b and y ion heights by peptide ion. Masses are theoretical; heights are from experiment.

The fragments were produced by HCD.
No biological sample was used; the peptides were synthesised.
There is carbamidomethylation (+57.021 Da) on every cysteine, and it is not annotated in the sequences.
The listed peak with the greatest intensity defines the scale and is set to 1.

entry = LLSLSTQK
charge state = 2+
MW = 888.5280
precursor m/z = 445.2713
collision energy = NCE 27
mz, Int., label
147.113, 0.02, y1
227.175, 0.35, b2
275.171, 0.04, y2
314.207, 0.05, b3
376.219, 0.05, y3
388.729, 0.02, y7^2+
463.251, 0.14, y4
576.335, 0.07, y5
663.367, 1.00, y6
776.451, 0.13, y7

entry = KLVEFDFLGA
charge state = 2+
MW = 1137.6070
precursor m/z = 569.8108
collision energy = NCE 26
mz, Int., label
147.076, 0.75, y2
242.186, 0.02, b2
260.160, 0.11, y3
341.255, 0.07, b3
366.700, 0.02, b6^2+
407.229, 0.01, y4
440.234, 0.02, b7^2+
470.297, 0.06, b4
496.776, 0.01, b8^2+
525.287, 0.03, b9^2+
617.366, 0.08, b5
669.324, 0.01, y6
732.393, 0.28, b6
879.461, 1.00, b7
992.545, 0.82, b8
1049.567, 0.11, b9

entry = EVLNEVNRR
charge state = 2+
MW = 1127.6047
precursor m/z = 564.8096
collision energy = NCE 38
mz, Int., label
175.119, 0.91, y1
229.118, 1.00, b2
272.669, 0.24, y4^2+
331.220, 0.06, y2
337.191, 0.10, y5^2+
342.202, 0.08, b3
394.212, 0.22, y6^2+
445.263, 0.08, y3
450.754, 0.65, y7^2+
456.245, 0.09, b4
500.288, 0.60, y8^2+
544.331, 0.12, y4
585.288, 0.06, b5
673.374, 0.06, y5
684.356, 0.02, b6
787.417, 0.14, y6
900.501, 0.11, y7
954.500, 0.08, b8

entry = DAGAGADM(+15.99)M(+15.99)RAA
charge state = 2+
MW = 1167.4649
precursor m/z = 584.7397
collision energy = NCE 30
mz, Int., label
161.092, 0.06, y2
187.071, 0.31, b2
244.093, 1.00, b3
315.130, 0.34, b4
317.193, 0.09, y3
372.151, 0.08, b5
427.678, 0.21, y8^2+
443.188, 0.07, b6
463.197, 0.19, y9^2+
464.229, 0.08, y4
491.708, 0.25, y10^2+
611.264, 0.15, y5
726.291, 0.43, y6
797.328, 0.18, y7
854.349, 0.85, y8
925.387, 0.15, y9
982.408, 0.12, y10

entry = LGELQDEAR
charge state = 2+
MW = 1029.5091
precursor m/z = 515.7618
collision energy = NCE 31
mz, Int., label
171.113, 0.34, b2
175.119, 0.09, y1
246.156, 0.21, y2
300.155, 0.46, b3
309.646, 0.04, y5^2+
366.188, 0.05, y6^2+
375.199, 0.21, y3
413.239, 0.06, b4
490.226, 0.44, y4
618.284, 0.73, y5
731.368, 0.65, y6
860.411, 0.28, y7
917.432, 1.00, y8

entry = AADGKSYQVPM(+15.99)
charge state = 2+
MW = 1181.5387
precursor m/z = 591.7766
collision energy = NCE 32
mz, Int., label
143.081, 0.03, b2
166.053, 0.24, y1
258.108, 0.01, b3
263.106, 1.00, y2
362.174, 0.03, y3
443.225, 0.03, b5
530.257, 0.02, b6
693.320, 0.03, b7
821.379, 0.06, b8
920.447, 0.11, b9

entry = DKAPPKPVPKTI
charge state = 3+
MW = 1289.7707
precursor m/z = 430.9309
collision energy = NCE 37
mz, Int., label
132.102, 0.16, y1
233.150, 0.19, y2
244.129, 0.19, b2
315.166, 0.28, b3
327.713, 0.06, y6^2+
361.245, 0.13, y3
367.713, 0.02, b7^2+
412.219, 0.18, b4
417.248, 0.11, b8^2+
440.287, 0.25, y8^2+
458.297, 1.00, y4
488.813, 0.05, y9^2+
509.272, 0.05, b5
557.366, 0.09, y5
654.419, 0.13, y6
879.566, 0.07, y8

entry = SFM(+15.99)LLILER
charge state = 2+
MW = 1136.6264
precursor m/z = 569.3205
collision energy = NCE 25
mz, Int., label
175.119, 0.12, y1
235.108, 0.33, b2
304.162, 0.20, y2
382.143, 0.49, b3
417.246, 0.54, y3
452.270, 0.68, y7^2+
495.227, 0.33, b4
525.804, 0.15, y8^2+
530.330, 1.00, y4
608.311, 0.27, b5
643.414, 0.86, y5
721.395, 0.10, b6
756.498, 0.90, y6
834.479, 0.03, b7
903.533, 0.78, y7
963.522, 0.01, b8

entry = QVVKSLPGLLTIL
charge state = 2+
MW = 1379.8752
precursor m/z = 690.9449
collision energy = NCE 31
mz, Int., label
132.102, 0.05, y1
228.134, 0.56, b2
245.186, 0.97, y2
327.203, 0.18, b3
346.234, 0.21, y3
405.248, 0.08, b8^2+
461.790, 0.90, b9^2+
518.332, 0.69, b10^2+
542.330, 0.15, b5
568.856, 0.82, b11^2+
577.381, 0.15, y11^2+
655.414, 0.64, b6
726.476, 0.38, y7
809.488, 0.15, b8
922.572, 1.00, b9
1035.656, 0.49, b10
1136.704, 0.49, b11
1153.755, 0.10, y11

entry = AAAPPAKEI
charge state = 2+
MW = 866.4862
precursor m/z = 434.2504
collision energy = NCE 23
mz, Int., label
132.102, 0.03, y1
143.081, 0.32, b2
214.119, 0.27, b3
279.168, 0.02, y5^2+
311.171, 0.02, b4
327.695, 1.00, y6^2+
363.213, 0.28, y7^2+
389.239, 0.01, y3
557.329, 0.31, y5
654.382, 0.88, y6
725.419, 0.11, y7
736.399, 0.07, b8

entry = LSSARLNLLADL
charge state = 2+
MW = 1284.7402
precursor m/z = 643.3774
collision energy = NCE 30
mz, Int., label
132.102, 0.48, y1
201.123, 0.51, b2
247.129, 0.95, y2
318.166, 0.19, y3
371.714, 0.21, b7^2+
428.256, 0.32, b8^2+
431.250, 0.04, y4
484.798, 0.09, b9^2+
515.294, 0.10, b5
520.317, 0.06, b10^2+
577.830, 0.08, b11^2+
586.835, 0.05, y11^2+
628.378, 0.06, b6
742.421, 0.45, b7
855.505, 1.00, b8
927.562, 0.10, y8
968.589, 0.72, b9
1039.626, 0.61, b10
1085.631, 0.11, y10
1154.653, 0.34, b11
1172.663, 0.10, y11